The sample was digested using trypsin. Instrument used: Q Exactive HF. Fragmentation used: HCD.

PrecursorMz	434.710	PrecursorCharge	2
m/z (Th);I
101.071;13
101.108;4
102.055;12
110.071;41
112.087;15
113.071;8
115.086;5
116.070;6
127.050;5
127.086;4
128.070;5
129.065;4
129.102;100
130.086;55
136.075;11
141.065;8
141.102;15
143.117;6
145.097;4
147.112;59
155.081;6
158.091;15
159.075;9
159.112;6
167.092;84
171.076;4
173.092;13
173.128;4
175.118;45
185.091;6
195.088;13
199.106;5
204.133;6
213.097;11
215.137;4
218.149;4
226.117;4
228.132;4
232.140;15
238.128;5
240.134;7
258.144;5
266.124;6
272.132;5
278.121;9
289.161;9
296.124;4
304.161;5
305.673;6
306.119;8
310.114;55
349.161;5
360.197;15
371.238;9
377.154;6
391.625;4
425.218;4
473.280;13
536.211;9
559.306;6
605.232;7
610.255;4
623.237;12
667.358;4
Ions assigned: 147.112 (y1), 559.306 (y5), 310.114 (b2), 536.211 (b4), 623.237 (b5), 129.102 (y1-H2O), 130.086 (y1-NH3), 605.232 (b5-H2O), 167.092 (a1), 101.108 (imm K), 102.055 (imm E), 110.071 (imm H)
Top candidate: H[Carbamidomethyl]DPESVK (60%); alternatively [Carbamidomethyl]-HDPESVK (30%)